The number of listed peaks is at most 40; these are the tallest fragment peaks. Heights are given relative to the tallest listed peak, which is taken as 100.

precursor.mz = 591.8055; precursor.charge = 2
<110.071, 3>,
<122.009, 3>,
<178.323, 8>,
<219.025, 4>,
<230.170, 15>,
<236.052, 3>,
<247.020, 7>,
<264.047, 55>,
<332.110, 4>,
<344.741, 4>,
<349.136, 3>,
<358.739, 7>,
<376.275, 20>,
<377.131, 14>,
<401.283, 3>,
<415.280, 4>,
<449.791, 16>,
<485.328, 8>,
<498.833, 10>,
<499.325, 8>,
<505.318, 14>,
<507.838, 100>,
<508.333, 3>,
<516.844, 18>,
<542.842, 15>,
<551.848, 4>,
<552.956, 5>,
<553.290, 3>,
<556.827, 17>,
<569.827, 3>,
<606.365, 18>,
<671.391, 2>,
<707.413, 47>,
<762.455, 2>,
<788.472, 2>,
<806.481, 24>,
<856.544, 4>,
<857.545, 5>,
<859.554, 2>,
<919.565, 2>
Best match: C(mmts)NIVTTEK(tmt)
Probability: 99%
PTMs: methylthio (MMTS) blocking on C1 and a TMT 6/10/11-plex tag on K8
Molecular formula: C46[13C]4H88N11[15N]O16S2
Calculated mass: 1181.5987 Da
Explained intensity: 47%
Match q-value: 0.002
From protein: Titin (Ttn, A2ASS6)
Residues whose order the peaks leave open: C1-N2
Interpreted peaks: y1 +K(tmt) 376.275, y2 +E 505.318, y3 +T 606.365, y4 +T 707.413, y5 +V 806.481, y6 +I 919.565, b2 +C(mmts)N 264.047, b3 +I 377.131, y5-H2O 788.472, b2-NH3 247.020, a1 122.009, a2 236.052, a3 349.136, whole tag 230.170

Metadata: Sample source (organism): Mus musculus. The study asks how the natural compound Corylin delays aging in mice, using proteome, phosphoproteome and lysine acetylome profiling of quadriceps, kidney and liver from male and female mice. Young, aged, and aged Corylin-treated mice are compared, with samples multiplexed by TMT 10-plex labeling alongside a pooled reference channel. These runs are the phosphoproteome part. Sample conditions: strain: C57BL/6J; material: quadriceps muscle; extract: TiO2 phosphopeptide enrichment (acetyl-lysine flow-through); sex: female; mixed groups: young, aged, aged + Corylin, pooled reference. The peptides result from digestion with trypsin. The spectra were recorded on Orbitrap Fusion Lumos.